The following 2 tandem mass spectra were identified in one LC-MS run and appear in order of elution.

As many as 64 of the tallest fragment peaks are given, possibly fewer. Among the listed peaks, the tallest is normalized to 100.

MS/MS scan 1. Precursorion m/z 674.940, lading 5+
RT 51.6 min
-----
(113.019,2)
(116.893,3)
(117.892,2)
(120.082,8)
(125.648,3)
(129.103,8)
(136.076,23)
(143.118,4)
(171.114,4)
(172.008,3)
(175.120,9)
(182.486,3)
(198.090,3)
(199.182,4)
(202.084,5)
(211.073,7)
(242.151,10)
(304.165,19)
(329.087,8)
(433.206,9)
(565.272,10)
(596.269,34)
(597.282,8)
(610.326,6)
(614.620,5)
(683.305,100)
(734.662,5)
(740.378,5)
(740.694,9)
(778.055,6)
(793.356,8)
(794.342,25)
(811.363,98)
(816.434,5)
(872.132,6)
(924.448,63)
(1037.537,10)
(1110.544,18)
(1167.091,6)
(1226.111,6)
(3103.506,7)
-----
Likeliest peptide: [Carbamyl]-TPTHQPPKPGSPGRPAC[Carbamidomethyl]PLSNLLLQSYEER
Estimated probability: 0.85
Fragment assignments: 683.31 (y5), 811.36 (y6), 924.45 (y7), 596.27 (y4), 794.34 (y6-17), 136.08 (imm. Y), 304.17 (y2), 242.15 (internal LQ), 1037.54 (y8), 175.12 (y1), 433.21 (y3), 793.36 (y6-18), 816.43 (b23^3), 202.08 (internal SN)

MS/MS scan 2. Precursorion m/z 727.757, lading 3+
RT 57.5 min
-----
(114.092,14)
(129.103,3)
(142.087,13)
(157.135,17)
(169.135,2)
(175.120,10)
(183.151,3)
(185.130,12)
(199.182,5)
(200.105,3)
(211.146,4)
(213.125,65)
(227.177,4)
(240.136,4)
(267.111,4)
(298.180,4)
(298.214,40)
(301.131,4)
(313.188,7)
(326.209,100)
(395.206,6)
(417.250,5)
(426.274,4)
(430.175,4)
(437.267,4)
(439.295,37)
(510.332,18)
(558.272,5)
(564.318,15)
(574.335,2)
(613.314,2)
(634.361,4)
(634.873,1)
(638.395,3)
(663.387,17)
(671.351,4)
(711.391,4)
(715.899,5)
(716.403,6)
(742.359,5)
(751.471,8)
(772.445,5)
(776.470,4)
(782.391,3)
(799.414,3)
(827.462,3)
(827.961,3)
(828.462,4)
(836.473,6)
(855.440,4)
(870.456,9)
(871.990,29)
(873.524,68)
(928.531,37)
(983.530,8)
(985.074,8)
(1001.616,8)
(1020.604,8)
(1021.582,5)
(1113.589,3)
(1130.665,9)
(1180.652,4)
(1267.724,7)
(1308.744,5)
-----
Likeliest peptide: [Acetyl]-VAILAQLYHEKPLVFLER
Estimated probability: 0.99
Fragment assignments: 326.21 (b3), 873.52 (y7), 213.13 (b2), 298.21 (a3), 439.30 (b4), 928.53 (y15^2), 871.99 (y14^2), 510.33 (b5), 663.39 (y5), 564.32 (y4), 114.09 (a1), 142.09 (b1), 185.13 (a2), 175.12 (y1), 1130.67 (y9), 1001.62 (y8), 751.47 (b7), 985.07 (y16^2), 313.19 (internal LAQ), 1267.72 (y10), 836.47 (y13^2), 716.40 (y11^2 isotope), 395.21 (internal HEK), 1308.74 (b11), 715.90 (y11^2), 558.27 (internal YHEK), 199.18 (internal IL-28), 417.25 (y3), 772.45 (y12^2), 430.18 (internal YHE), 437.27 (y7^2), 828.46 (y13-17^2 isotope), 776.47 (y6), 227.18 (internal IL), 267.11 (internal HE), 211.15 (internal PL), 426.27 (internal ILAQ), 1180.65 (b10), 301.13 (internal YH), 634.36 (y10^2), 827.96 (y13-17^2), 183.15 (internal PL-28), 638.40 (b6), 827.46 (y13-18^2), 200.11 (internal AQ)

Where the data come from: The sample analysed here came from Homo sapiens. The proteins had been digested by trypsin. How were the ions fragmented? By HCD.